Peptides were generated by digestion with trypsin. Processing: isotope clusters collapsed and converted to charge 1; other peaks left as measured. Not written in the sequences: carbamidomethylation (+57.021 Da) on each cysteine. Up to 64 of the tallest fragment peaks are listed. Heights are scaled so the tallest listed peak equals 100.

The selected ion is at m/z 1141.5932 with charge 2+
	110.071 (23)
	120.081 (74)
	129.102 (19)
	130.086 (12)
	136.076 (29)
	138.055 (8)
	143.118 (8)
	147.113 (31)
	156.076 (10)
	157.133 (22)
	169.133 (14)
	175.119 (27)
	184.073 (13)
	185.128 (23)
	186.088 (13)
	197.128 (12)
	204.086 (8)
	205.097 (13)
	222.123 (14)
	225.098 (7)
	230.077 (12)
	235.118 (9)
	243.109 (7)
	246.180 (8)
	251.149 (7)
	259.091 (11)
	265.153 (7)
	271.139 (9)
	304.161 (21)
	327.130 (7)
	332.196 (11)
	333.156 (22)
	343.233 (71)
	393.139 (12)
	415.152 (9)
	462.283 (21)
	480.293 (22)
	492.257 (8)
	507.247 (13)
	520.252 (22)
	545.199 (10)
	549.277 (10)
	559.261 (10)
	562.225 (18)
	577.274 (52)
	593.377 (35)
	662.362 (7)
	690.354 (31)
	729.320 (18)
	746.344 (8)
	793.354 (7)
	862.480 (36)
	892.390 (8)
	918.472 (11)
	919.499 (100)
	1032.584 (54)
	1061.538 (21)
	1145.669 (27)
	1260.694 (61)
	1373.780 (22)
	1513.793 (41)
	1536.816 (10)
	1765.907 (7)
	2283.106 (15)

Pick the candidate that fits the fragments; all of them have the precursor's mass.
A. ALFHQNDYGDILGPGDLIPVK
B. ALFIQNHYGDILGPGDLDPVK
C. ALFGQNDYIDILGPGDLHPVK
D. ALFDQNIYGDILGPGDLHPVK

Option C.

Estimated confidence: 99%
Peak assignments: [(110.07, "imm H"), (120.08, "imm F"), (129.10, "y1-H2O"), (130.09, "y1-NH3"), (136.08, "imm Y"), (147.11, "y1"), (157.13, "a2"), (169.13, "internal PV-CO"), (185.13, "b2"), (186.09, "internal GQ"), (197.13, "internal PV"), (205.10, "internal FG"), (230.08, "internal ND"), (235.12, "internal HP"), (243.11, "internal QN"), (246.18, "y2"), (251.15, "internal LH"), (327.13, "internal GPGD"), (332.20, "b3"), (333.16, "internal FGQ"), (343.23, "y3"), (393.14, "internal NDY"), (462.28, "y4-H2O"), (480.29, "y4"), (520.25, "internal PGDLH"), (593.38, "y5"), (729.32, "b7-NH3"), (746.34, "b7"), (862.48, "y8"), (892.39, "b8-NH3"), (919.50, "y9"), (1032.58, "y10"), (1145.67, "y11"), (1260.69, "y12"), (1373.78, "y13"), (1765.91, "y16")]